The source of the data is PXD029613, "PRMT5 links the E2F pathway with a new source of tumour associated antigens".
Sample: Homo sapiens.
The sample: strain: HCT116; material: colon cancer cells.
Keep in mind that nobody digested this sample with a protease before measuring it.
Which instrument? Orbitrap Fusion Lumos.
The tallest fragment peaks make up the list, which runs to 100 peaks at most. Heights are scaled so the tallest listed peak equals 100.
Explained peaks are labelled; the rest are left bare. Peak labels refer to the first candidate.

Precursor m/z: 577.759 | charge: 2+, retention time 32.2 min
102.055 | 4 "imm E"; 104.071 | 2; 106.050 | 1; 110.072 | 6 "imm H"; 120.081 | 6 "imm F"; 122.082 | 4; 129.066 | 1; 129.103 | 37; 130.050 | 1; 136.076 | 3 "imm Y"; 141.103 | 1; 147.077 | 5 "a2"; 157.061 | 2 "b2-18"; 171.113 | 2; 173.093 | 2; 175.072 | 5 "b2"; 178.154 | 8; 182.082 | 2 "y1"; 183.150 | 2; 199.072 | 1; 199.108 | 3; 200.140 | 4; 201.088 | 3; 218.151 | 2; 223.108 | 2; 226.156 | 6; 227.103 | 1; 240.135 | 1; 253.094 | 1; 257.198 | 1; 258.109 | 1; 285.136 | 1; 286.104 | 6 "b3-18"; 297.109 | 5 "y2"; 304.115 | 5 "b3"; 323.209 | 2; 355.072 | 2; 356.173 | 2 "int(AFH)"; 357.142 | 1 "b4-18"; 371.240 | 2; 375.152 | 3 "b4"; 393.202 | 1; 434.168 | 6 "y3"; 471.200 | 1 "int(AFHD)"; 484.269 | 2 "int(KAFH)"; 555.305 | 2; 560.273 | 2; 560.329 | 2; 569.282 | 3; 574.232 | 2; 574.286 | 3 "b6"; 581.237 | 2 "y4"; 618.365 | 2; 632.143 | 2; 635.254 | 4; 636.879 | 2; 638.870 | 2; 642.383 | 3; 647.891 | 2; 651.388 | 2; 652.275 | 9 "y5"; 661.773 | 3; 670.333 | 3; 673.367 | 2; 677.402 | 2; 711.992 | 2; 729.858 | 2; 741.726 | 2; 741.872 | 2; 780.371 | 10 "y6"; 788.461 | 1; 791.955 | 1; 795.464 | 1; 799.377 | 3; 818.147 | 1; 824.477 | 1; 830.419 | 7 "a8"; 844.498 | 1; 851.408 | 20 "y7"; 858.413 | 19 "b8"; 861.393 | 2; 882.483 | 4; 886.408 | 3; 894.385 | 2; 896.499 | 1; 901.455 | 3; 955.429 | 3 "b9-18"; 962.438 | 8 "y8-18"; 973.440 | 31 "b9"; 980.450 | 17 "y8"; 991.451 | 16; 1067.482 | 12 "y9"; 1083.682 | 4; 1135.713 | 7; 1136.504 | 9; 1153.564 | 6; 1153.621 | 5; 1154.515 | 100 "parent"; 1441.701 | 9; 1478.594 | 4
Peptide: SSEAKAFHDY, probability 99%
Formula: C51H71N13O18
Theoretical neutral mass: 1153.5040 Da
Bonds covered: 9 of 9
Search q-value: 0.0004
Order not shown by the fragments: none